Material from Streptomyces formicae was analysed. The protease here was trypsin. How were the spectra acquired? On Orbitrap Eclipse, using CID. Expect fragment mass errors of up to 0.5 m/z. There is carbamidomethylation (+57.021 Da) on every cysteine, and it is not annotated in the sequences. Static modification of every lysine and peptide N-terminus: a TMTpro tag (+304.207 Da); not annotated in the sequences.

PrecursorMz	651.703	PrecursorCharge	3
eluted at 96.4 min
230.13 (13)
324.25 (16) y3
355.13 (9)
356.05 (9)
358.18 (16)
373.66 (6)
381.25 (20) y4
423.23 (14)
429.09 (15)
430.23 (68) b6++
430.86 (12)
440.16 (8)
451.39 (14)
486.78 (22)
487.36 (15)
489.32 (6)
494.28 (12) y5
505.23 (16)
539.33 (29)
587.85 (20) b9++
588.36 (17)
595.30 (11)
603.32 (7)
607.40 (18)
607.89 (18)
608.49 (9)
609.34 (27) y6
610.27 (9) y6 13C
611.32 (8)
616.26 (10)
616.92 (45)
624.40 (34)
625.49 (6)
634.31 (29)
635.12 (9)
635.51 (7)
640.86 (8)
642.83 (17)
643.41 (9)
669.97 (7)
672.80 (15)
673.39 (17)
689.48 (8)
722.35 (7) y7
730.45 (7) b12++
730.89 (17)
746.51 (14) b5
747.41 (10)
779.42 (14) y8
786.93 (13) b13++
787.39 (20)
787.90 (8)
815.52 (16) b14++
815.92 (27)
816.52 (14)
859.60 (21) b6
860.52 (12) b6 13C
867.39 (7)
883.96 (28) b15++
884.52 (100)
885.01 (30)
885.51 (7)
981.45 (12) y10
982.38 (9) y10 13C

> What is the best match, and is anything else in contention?
GITIGILDSGIDLGHPA
Certainty: 0.99

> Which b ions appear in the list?
b5, b6, b9, b12, b13, b14 and b15.